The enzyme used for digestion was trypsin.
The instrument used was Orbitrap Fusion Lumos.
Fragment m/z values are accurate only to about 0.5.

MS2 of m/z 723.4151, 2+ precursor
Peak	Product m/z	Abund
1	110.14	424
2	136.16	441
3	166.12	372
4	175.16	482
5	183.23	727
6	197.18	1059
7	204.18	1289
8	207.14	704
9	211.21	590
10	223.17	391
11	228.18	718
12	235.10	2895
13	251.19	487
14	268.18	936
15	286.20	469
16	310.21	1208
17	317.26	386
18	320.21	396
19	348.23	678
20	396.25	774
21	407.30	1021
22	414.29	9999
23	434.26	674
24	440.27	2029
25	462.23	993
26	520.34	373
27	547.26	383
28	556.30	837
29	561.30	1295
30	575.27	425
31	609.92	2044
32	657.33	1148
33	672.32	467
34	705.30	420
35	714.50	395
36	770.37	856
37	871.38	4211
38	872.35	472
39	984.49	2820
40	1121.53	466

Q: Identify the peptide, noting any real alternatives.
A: INPHITITPVNAR
Confidence: very high

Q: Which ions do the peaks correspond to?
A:
871.38,y8
984.49,y9
609.92,y11^2+
561.30,y10^2+
657.33,y6
462.23,b4
770.37,y7
556.30,y5
434.26,a4
211.21,b2-17
175.16,y1
1121.53,y10
575.27,b5
110.14,immonium H
320.21,y6-18^2+
714.50,precursor-18^2+
547.26,a5

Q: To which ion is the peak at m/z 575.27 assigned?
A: The identity of the m/z 575.27 peak is b5: the first 5 residues (INPHI), charge 1+.